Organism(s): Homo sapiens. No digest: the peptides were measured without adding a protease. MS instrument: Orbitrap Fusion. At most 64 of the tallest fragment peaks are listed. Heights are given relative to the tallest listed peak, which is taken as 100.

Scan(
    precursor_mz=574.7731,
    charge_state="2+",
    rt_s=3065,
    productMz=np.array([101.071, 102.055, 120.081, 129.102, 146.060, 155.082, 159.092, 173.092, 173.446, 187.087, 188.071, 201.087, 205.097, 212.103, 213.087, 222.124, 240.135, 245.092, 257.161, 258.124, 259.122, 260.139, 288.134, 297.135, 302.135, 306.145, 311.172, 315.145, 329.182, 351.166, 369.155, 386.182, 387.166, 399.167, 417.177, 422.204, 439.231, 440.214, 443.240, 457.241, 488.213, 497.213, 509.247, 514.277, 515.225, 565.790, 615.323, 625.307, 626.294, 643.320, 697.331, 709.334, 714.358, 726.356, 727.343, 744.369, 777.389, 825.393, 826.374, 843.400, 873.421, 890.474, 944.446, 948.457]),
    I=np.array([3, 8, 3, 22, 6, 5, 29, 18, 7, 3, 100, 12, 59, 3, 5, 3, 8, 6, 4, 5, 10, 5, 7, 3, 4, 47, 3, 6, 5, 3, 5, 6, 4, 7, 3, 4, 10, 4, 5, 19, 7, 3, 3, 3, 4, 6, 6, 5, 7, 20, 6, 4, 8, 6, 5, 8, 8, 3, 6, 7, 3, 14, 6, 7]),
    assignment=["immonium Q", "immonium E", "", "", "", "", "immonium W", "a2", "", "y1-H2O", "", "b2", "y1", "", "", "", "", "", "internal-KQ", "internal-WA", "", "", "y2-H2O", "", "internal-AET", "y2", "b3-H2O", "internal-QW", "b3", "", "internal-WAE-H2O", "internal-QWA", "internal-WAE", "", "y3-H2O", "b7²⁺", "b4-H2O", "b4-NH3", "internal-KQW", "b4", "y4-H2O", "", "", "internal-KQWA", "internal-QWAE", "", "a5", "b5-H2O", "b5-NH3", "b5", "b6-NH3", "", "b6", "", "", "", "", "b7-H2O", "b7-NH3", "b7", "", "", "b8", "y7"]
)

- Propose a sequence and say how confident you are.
  AEKQWAETW
Estimated confidence: 0.99
Other contenders: none in contention

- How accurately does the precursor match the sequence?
  +1.6 ppm, based on a calculated m/z of 574.7722.

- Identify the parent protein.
  Protein MON2 homolog (MON2, Q7Z3U7), residues 1107 to 1115.

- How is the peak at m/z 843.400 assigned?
  The identity of the m/z 843.400 peak is b7: the first 7 residues (AEKQWAE), charge 1+.

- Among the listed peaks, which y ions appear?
  y1, y2 and y7.